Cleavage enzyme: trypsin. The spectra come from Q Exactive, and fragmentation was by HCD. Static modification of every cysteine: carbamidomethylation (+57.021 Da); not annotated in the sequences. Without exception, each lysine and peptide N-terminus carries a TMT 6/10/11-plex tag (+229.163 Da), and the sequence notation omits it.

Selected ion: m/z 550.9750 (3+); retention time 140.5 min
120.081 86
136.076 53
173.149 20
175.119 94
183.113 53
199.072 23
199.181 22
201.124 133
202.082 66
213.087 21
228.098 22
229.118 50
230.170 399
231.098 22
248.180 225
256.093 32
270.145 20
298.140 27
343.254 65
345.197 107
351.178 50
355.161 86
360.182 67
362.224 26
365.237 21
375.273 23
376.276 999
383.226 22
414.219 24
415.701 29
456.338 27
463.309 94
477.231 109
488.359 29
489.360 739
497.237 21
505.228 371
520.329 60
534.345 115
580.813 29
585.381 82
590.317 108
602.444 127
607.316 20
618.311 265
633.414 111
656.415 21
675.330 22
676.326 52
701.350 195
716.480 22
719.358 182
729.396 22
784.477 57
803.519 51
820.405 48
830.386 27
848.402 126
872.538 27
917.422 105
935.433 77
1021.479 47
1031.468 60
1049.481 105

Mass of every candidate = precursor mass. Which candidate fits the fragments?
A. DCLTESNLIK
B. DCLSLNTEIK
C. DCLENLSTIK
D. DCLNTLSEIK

Answer A: DCLTESNLIK.

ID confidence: 0.99
Matched peaks: 202.08: internal-SN; 213.09: internal-TE-H2O; 230.17: intact tag; 231.10: internal-TE; 345.20: b(1); 376.28: y(1); 477.23: a(2); 489.36: y(2); 505.23: b(2); 590.32: a(3); 602.44: y(3); 618.31: b(3); 701.35: b(4)-H2O; 716.48: y(4); 719.36: b(4); 803.52: y(5); 820.41: a(5); 830.39: b(5)-H2O; 848.40: b(5); 917.42: b(6)-H2O; 935.43: b(6); 1021.48: a(7); 1031.47: b(7)-H2O; 1049.48: b(7)